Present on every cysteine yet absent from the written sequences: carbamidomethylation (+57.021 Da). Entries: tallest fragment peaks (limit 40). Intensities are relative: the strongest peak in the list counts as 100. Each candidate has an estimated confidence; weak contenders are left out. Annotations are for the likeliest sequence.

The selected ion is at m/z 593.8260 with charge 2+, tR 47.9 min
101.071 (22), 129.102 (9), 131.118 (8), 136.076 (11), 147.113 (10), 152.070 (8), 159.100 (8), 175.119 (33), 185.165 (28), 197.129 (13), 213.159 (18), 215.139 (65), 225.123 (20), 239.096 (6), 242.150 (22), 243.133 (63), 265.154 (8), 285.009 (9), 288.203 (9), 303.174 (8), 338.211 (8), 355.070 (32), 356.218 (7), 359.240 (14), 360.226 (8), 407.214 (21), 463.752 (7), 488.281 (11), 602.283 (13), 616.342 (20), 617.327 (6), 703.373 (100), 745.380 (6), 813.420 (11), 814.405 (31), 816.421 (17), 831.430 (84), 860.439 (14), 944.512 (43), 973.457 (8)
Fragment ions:
y1 +R 175.119
y2 +L 288.203
y3 +A 359.240
y4 +E 488.281
y5 +Q 616.342
y6 +S 703.373
y7 +Q 831.430
y8 +I 944.512
b2 +EL 243.133
b3 +I 356.218
y7-18 813.420
y7-17 814.405
y7-18^2+ 407.214
y8-18^2+ 463.752
b2-18 225.123
b3-18 338.211
a2 215.139
internal-IQ 242.150
Q immonium 101.071
Rank 1: ELIQSQEALR
Match probability: 0.99
Modified residues: none
Elemental formula: C50H87N15O18
Monoisotopic mass: 1185.6354 Da
Share of listed intensity explained: 70%
Bonds covered: 8 of 9
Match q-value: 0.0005
Measured neutral mass: 1185.637 Da
Order taken from the database: E1-L2

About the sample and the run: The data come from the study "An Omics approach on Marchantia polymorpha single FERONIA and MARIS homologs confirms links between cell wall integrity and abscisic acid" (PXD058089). Taxonomy: Marchantia polymorpha. The peptides come from proteins digested with trypsin. Instrument and fragmentation method: Q Exactive Plus, HCD.